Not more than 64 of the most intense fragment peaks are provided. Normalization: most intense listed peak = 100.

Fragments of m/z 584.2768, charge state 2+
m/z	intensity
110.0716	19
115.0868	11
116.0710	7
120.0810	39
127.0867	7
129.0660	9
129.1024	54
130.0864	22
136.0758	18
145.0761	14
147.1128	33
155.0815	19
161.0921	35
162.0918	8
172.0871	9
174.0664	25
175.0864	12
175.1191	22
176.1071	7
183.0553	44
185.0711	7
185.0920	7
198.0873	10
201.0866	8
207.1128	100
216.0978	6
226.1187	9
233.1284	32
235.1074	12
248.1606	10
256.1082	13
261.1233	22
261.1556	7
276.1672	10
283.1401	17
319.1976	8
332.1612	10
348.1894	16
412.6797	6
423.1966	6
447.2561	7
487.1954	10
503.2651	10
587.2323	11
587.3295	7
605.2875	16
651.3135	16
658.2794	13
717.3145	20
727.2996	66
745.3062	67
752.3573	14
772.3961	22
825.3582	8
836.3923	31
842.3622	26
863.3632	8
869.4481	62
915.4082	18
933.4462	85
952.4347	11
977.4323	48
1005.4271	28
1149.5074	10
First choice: SFPGQGM(+15.99)VSNK (very strong, 99%)
Elemental formula: C49H78N14O17S
Mass error: +0.0 ppm
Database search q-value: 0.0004
Neutral mass: 1166.539 Da
Residues whose order the peaks leave open: S1-F2, G4-Q5, G6-M7
What each peak is:
110.0716	19	?
115.0868	11	?
116.0710	7	?
120.0810	39	imm(F)
127.0867	7	?
129.0660	9	?
129.1024	54	y1-H2O
130.0864	22	y1-NH3
136.0758	18	?
145.0761	14	?
147.1128	33	y1
155.0815	19	?
161.0921	35	?
162.0918	8	?
172.0871	9	?
174.0664	25	?
175.0864	12	?
175.1191	22	?
176.1071	7	?
183.0553	44	?
185.0711	7	?
185.0920	7	?
198.0873	10	?
201.0866	8	?
207.1128	100	a2
216.0978	6	?
226.1187	9	?
233.1284	32	?
235.1074	12	b2
248.1606	10	?
256.1082	13	?
261.1233	22	?
261.1556	7	y2
276.1672	10	?
283.1401	17	PGQ internal
319.1976	8	?
332.1612	10	b3
348.1894	16	y3
412.6797	6	?
423.1966	6	?
447.2561	7	y4
487.1954	10	PGQGM(+15.99) internal
503.2651	10	?
587.2323	11	?
587.3295	7	?
605.2875	16	?
651.3135	16	y6
658.2794	13	?
717.3145	20	?
727.2996	66	?
745.3062	67	?
752.3573	14	?
772.3961	22	y8-CH4SO
825.3582	8	?
836.3923	31	y8
842.3622	26	?
863.3632	8	?
869.4481	62	y9-CH4SO
915.4082	18	?
933.4462	85	y9
952.4347	11	?
977.4323	48	?
1005.4271	28	?
1149.5074	10	?

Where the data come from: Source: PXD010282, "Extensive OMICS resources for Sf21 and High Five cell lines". Species listed for the study: Spodoptera frugiperda and Trichoplusia ni. Experimental condition: strain: Sf21; material: cells; extract: tryptic peptides, high pH reversed-phase prefractionated; method: MaxQuant Andromeda peak list, HCD FTMS. Proteins were cut into peptides with trypsin. Where isotope peaks gave a fragment's charge, it was converted to its singly charged m/z.